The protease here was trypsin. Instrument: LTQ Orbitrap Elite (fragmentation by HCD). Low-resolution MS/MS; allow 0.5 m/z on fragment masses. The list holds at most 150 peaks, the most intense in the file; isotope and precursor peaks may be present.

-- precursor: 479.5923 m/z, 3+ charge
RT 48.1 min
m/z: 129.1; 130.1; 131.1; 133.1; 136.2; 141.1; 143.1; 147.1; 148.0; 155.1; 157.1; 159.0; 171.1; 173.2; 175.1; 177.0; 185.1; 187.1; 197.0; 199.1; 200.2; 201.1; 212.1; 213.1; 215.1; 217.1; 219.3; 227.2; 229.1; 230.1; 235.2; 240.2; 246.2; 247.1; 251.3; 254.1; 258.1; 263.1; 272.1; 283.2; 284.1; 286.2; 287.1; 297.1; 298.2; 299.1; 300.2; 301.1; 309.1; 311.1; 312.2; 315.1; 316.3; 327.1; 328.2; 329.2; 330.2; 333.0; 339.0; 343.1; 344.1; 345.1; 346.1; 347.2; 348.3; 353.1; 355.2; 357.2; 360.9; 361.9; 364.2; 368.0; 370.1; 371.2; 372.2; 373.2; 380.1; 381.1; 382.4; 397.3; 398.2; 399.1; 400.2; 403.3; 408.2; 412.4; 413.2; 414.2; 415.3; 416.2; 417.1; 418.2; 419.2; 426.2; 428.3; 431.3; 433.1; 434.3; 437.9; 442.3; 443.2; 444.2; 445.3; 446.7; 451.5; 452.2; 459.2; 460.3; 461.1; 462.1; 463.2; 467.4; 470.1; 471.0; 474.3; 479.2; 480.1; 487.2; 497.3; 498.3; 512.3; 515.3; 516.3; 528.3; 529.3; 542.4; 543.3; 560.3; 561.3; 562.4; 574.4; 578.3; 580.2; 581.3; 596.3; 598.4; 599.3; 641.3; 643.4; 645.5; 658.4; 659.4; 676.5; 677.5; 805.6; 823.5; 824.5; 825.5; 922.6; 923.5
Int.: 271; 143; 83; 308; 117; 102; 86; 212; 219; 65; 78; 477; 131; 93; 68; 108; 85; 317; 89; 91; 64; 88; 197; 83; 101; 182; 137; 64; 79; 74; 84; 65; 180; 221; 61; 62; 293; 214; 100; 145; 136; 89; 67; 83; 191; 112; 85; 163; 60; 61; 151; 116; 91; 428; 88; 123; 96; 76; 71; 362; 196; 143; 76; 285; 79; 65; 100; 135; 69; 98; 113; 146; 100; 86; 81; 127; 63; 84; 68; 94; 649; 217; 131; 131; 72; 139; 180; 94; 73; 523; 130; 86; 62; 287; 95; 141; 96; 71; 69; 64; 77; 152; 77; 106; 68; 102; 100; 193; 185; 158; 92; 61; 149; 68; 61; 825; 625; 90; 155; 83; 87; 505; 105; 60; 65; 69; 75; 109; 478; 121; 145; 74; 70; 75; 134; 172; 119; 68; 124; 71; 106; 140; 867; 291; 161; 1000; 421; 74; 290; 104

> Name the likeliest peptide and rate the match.
DAASAVVFDTLTVK
Probability: 0.99

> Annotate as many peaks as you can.
129.1 (y(1)-H2O), 147.1 (y(1)), 159.0 (a(2)), 187.1 (b(2)), 240.2 (b(3)-H2O), 246.2 (y(2)), 258.1 (b(3)), 327.1 (b(4)-H2O), 329.2 (y(3)-H2O), 347.2 (y(3)), 398.2 (b(5)-H2O), 399.1 (b(5)-H2O M+1), 412.4 (y(7)++), 416.2 (b(5)), 417.1 (b(5) M+1), 460.3 (y(4)), 497.3 (b(6)-H2O), 515.3 (b(6)), 516.3 (b(6) M+1), 561.3 (y(5)), 562.4 (y(5) M+1), 596.3 (b(12)++ or b(7)-H2O), 658.4 (y(6)-H2O), 659.4 (y(6)-NH3), 676.5 (y(6)), 677.5 (y(6) M+1), 823.5 (y(7)), 824.5 (y(7) M+1), 922.6 (y(8)), 923.5 (y(8) M+1)

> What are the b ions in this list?
b2, b3, b5 and b6.

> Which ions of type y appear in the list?
y1, y2, y3, y4, y5, y6, y7 and y8.